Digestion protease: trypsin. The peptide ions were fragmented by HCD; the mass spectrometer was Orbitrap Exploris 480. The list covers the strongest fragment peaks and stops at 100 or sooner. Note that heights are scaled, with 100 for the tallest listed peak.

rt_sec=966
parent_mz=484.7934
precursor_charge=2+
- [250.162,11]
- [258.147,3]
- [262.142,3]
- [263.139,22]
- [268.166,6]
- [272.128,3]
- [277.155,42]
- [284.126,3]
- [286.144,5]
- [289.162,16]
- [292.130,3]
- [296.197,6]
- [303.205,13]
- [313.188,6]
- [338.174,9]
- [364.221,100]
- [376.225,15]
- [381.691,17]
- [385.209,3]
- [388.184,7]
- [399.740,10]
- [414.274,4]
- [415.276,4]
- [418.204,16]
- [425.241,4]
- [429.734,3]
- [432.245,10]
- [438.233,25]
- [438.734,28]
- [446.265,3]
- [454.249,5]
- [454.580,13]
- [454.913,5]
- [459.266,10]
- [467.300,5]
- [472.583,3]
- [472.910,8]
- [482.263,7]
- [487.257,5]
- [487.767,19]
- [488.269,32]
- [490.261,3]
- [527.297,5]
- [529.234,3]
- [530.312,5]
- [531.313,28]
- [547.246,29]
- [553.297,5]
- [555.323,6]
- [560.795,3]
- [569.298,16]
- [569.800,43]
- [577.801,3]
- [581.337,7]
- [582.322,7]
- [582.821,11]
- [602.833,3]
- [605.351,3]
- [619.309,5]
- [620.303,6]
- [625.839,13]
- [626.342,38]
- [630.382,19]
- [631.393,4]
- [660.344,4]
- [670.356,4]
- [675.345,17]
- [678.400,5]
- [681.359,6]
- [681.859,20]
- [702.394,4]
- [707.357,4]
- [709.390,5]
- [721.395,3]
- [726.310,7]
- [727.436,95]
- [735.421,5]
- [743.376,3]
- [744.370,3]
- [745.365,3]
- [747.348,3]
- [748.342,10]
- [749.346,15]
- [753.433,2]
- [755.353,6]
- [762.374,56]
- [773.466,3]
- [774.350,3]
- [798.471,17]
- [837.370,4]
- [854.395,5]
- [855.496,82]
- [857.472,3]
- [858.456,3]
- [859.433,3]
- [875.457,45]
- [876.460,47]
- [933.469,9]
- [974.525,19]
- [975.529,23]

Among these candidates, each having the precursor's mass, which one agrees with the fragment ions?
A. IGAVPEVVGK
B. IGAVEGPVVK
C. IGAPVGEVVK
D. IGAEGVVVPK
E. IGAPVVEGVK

Option E, IGAPVVEGVK. b and y ions matched: 7 for A, 6 for B, 7 for C, 6 for D and 9 for E.

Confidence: 0.99
Annotation:
y(3)	303.205
y(4)	432.245
y(5)	531.313
y(6)	630.382
y(7)	727.436
y(7)++	364.221
y(8)	798.471
y(8)++	399.740
y(9)	855.496
int APV	268.166
int PVV	296.197
int VVEG	385.209
int PVVE	425.241
int PVVEG	482.263
Likely also present: AQIYVLSKEEGGR, 3+, precursor 483.93. Ions: y(3) 289.162, b(3) 313.188, y(4) 418.204, y(5) 547.246, y(6) 675.345, y(7) 762.374, y(8) 875.457, y(9) 974.525